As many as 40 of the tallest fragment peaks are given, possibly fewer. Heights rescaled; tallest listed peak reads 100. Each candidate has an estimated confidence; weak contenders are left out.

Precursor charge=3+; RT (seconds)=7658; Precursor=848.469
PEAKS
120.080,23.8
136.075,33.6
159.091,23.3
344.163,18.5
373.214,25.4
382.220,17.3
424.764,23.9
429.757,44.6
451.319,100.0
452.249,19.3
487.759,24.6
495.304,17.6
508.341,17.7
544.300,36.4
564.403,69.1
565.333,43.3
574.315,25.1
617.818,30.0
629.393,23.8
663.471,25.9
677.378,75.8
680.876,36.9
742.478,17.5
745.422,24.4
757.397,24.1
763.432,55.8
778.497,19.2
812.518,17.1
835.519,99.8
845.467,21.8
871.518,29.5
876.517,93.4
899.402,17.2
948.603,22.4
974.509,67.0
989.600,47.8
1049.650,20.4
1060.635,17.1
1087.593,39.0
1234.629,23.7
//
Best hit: (+304.21)-GDLSPAELM(+15.99)M(+15.99)LTIGDVIK(+304.21) [confident]
PTMs: a TMTpro tag on the N-terminus, oxidation on M9, oxidation on M10 and a TMTpro tag on K18
Chemical formula: C99[13C]14H193N21[15N]4O35S2
Calculated mass: 2542.3883 Da
Matched intensity: 41%
Cleavages seen: 12 of 17
Species: Homo sapiens
Order not fixed by the main ion series: G1-S4, P5-A6, M10-L11
Peak labels:
  451.319 y1
  564.403 y2
  663.471 y3
  677.378 b4
  778.497 y4
  835.519 y5
  845.467 b6
  948.603 y6
  974.509 b7
  1049.650 y7
  1087.593 b8
  1234.629 b9

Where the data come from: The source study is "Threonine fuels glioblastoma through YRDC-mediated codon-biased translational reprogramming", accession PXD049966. The sample material stems from Homo sapiens. Conditions of this sample: strain: GSC456; material: glioblastoma stem cells; health: glioblastoma; fraction: 04. The digesting enzyme was trypsin. Instrument = Orbitrap Fusion Lumos; fragmentation = HCD.